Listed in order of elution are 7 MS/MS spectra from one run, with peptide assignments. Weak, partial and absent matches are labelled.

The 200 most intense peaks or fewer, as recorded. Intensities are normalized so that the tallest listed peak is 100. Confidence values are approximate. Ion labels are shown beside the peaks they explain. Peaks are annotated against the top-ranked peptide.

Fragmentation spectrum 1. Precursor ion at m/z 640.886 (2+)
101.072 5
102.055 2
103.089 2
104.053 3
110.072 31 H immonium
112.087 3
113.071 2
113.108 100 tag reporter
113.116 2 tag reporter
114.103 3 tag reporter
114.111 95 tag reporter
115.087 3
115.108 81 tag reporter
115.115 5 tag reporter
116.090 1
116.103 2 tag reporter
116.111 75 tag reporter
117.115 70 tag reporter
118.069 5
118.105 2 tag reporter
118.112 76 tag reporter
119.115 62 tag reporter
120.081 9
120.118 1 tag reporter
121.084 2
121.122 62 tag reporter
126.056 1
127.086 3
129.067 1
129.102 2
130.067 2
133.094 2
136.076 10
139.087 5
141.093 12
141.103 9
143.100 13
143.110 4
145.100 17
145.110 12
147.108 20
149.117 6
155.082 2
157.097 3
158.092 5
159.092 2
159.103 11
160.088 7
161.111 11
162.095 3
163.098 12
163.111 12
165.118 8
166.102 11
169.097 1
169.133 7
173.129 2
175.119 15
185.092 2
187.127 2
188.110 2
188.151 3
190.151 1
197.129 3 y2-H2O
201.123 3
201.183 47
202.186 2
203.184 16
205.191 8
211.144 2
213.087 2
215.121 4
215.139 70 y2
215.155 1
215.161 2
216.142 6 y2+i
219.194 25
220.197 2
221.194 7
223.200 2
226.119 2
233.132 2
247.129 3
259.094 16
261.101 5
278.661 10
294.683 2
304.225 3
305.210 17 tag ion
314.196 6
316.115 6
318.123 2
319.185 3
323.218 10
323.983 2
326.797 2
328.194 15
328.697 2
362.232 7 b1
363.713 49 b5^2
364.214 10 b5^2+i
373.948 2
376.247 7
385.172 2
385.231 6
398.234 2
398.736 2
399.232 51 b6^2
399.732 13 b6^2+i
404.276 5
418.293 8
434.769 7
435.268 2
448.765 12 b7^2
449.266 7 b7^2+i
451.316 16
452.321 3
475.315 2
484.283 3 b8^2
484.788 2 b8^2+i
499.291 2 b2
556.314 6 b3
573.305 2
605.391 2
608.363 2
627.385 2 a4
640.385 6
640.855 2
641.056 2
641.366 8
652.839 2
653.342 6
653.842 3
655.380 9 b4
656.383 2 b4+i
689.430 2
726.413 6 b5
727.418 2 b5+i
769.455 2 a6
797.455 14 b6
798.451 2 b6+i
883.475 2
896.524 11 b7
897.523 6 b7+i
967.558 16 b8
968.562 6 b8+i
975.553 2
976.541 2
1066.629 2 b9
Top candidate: [+304.2054]-GHGVAAVAVPV 0.99
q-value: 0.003

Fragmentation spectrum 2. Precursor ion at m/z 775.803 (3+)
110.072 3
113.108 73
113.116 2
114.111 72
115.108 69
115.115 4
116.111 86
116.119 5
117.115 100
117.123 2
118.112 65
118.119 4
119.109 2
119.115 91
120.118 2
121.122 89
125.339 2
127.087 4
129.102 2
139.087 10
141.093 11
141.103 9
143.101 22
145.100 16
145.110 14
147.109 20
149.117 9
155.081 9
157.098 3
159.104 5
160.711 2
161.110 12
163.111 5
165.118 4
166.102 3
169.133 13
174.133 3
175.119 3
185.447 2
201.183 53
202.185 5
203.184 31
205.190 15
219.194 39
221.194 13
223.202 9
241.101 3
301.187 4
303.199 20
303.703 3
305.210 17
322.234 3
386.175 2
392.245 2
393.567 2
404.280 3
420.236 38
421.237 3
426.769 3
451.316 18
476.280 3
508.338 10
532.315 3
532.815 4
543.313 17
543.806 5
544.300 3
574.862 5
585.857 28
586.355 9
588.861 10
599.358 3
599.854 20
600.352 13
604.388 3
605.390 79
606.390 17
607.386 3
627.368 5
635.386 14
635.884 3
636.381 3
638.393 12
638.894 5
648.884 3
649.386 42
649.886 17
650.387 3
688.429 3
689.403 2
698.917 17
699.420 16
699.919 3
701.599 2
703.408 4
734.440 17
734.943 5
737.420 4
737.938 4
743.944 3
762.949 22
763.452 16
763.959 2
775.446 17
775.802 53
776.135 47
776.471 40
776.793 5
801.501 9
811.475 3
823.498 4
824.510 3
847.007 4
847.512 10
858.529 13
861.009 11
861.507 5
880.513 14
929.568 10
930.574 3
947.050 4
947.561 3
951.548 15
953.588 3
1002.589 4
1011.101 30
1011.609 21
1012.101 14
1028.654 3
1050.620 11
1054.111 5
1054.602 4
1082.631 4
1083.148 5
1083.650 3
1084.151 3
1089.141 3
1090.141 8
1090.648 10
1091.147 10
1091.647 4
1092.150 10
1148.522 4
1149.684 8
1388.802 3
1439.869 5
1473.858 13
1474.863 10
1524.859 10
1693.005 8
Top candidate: unassigned

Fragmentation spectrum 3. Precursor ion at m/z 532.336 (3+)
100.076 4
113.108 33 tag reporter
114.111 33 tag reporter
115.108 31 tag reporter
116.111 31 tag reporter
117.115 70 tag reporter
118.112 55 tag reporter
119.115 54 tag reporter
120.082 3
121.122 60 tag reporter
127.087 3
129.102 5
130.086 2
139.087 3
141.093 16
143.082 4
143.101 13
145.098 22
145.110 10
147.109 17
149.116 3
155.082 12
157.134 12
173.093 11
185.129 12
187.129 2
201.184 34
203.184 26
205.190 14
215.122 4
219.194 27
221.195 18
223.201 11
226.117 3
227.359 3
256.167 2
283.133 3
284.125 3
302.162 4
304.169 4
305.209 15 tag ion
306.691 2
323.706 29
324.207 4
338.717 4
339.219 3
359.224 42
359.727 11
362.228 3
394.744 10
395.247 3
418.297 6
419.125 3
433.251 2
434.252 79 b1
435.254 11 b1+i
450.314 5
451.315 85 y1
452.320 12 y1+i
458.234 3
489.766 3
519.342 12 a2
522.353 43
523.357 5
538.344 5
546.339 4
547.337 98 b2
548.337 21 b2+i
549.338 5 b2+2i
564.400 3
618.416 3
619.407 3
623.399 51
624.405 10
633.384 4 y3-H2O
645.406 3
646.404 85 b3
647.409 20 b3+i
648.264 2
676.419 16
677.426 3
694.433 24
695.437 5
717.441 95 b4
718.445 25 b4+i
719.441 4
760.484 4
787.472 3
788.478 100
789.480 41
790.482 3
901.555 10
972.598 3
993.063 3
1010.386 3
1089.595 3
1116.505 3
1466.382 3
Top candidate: [+304.2054]-EIVALLAEK[+304.2054] picked at isotope +1 0.70; [+304.2054]-EIVALLEAK[+304.2054] picked at isotope +1 0.15
Two adjacent residues could be the other way round.

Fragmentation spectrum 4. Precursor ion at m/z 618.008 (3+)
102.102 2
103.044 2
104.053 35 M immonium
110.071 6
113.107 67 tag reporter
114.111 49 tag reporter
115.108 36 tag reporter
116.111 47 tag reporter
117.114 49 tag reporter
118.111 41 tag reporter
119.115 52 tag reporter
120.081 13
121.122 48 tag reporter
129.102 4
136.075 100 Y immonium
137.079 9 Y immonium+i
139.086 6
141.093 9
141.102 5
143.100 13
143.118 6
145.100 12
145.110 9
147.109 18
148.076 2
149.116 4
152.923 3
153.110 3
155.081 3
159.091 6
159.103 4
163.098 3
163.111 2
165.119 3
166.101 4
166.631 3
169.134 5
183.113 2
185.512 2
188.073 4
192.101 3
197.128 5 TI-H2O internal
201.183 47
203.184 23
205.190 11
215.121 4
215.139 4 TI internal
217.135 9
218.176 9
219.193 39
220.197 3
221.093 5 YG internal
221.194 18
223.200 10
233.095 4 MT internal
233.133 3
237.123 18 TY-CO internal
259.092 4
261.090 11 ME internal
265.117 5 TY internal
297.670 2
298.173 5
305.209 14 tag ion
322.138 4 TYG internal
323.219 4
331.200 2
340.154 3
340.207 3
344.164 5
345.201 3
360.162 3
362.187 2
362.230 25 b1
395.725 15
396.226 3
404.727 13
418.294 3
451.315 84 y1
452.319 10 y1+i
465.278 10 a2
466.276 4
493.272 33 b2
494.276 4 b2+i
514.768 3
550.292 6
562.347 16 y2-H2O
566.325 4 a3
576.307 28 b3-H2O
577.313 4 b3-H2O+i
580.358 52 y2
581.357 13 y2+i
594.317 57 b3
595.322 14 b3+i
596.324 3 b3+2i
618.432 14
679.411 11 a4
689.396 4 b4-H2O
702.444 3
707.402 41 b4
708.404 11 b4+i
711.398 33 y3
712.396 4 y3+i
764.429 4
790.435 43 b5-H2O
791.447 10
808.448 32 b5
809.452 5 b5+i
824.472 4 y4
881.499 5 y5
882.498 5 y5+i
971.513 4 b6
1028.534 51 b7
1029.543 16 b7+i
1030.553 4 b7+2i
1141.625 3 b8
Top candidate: [+304.2054]-GMTITYGLMEK[+304.2054] 0.99
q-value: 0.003

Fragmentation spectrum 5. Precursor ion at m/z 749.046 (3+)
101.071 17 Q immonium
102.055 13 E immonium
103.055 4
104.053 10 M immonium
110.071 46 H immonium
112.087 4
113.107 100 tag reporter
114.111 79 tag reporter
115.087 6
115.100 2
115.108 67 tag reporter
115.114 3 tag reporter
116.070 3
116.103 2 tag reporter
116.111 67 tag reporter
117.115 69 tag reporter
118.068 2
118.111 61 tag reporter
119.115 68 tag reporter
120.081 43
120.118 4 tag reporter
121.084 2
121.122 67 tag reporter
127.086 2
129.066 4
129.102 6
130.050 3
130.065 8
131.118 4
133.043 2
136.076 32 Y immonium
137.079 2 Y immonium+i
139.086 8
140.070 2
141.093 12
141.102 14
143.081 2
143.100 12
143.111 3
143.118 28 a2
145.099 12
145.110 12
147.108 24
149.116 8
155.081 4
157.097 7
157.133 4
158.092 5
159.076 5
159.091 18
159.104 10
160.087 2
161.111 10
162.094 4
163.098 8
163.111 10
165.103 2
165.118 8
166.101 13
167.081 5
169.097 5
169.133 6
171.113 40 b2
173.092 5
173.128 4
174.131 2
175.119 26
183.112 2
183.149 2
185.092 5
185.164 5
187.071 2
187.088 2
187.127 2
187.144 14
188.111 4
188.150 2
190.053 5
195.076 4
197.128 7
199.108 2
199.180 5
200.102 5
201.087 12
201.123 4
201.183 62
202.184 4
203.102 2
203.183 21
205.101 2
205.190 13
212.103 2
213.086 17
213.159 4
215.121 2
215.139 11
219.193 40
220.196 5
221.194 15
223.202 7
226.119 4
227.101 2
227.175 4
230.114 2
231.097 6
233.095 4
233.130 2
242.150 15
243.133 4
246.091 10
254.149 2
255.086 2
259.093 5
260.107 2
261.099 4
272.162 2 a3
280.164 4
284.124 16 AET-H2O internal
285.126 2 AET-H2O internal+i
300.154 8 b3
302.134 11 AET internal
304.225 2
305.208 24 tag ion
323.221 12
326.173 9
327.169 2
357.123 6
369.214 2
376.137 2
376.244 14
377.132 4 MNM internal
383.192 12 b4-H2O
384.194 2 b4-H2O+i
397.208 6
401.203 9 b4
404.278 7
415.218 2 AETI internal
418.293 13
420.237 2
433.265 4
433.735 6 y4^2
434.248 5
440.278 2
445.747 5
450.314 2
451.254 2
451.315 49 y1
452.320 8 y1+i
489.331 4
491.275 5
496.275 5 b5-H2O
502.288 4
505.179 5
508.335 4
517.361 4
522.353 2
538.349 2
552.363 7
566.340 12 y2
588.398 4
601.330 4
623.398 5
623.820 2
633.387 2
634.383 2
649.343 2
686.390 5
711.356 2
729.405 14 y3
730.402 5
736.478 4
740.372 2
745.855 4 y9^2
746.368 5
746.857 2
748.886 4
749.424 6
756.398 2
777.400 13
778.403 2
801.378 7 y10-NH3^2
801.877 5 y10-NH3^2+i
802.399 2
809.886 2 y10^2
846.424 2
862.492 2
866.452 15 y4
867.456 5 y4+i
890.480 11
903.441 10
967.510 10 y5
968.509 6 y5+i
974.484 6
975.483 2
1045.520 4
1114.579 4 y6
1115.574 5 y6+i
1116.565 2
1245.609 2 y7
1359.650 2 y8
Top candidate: VAETILQMNMFTHYDK[+304.2054] 0.99
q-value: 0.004

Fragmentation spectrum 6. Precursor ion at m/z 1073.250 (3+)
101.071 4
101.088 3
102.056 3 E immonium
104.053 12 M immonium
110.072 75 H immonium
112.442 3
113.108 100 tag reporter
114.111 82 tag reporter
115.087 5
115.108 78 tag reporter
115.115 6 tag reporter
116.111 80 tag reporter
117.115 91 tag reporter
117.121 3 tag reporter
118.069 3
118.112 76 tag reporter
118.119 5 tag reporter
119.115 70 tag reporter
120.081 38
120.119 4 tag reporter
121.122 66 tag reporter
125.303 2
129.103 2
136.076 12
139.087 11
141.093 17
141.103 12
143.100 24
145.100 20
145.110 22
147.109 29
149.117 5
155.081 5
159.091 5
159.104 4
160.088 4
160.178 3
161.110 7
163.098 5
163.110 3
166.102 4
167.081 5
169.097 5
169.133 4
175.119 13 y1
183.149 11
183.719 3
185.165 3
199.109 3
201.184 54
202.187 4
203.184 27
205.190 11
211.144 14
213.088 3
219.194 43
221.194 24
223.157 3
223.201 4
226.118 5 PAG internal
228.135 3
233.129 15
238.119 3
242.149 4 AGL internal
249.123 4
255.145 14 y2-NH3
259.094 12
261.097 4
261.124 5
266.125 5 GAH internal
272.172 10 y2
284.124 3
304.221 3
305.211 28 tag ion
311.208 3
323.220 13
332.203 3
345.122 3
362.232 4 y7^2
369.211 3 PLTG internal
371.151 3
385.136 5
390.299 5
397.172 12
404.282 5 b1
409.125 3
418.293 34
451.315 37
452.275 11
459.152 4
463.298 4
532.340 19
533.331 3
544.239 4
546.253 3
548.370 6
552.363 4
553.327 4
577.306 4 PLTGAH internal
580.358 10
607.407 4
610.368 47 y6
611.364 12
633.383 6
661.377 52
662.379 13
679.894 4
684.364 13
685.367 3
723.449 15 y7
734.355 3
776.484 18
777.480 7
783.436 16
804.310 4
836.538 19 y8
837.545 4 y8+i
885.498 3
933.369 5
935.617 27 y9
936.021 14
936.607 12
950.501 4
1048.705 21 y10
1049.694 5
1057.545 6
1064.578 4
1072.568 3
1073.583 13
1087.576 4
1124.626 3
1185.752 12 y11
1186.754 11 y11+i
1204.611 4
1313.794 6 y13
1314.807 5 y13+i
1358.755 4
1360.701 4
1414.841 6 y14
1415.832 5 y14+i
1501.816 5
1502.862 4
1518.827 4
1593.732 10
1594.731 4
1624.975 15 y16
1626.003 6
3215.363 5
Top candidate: [+304.2054]-VNEPPVN[+0.9840]FMEEPLTGAHLVLIPAGLPR picked at isotope +2 0.45; [+304.2054]-VN[+0.9840]EPPVNFMEEPLTGAHLVLIPAGLPR picked at isotope +2 0.35; [+304.2054]-VNEPPVNFMEEPLTGAHLVLIPAGLPR picked at isotope +3 0.05
The 1 Da shift has two readings: isotope or deamidation.

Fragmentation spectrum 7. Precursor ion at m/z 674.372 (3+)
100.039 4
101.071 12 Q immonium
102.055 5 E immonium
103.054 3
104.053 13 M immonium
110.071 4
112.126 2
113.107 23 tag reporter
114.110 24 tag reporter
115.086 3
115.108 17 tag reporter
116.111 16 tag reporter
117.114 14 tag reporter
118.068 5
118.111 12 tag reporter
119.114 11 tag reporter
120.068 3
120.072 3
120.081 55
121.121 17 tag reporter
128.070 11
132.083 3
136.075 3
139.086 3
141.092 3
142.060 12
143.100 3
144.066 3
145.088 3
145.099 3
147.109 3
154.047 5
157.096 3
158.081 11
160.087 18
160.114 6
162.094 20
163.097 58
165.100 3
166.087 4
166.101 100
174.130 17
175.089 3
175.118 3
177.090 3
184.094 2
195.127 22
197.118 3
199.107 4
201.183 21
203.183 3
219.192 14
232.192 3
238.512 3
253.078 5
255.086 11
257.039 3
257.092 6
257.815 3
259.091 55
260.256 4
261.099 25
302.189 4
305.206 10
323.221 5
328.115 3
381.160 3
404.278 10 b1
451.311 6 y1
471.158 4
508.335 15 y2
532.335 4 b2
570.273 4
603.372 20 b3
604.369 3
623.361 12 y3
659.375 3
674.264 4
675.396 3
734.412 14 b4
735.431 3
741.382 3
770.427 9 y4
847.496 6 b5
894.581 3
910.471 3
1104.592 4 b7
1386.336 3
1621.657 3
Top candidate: [+304.2054]-VQAMIQEFFN[+0.9840]GK[+304.2054] 0.90

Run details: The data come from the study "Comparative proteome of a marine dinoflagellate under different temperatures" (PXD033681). Source species: Prorocentrum donghaiense. The study asks how temperature changes the proteome of the marine dinoflagellate Prorocentrum donghaiense. Cultures were acclimated semi-continuously at 19, 22, 25 and 28 °C, and two biological replicates per temperature were combined in one iTRAQ 8-plex set that was fractionated before LC-MS/MS. Enzymatic digestion was performed using trypsin. MS2 spectra: HCD, acquired on Q Exactive.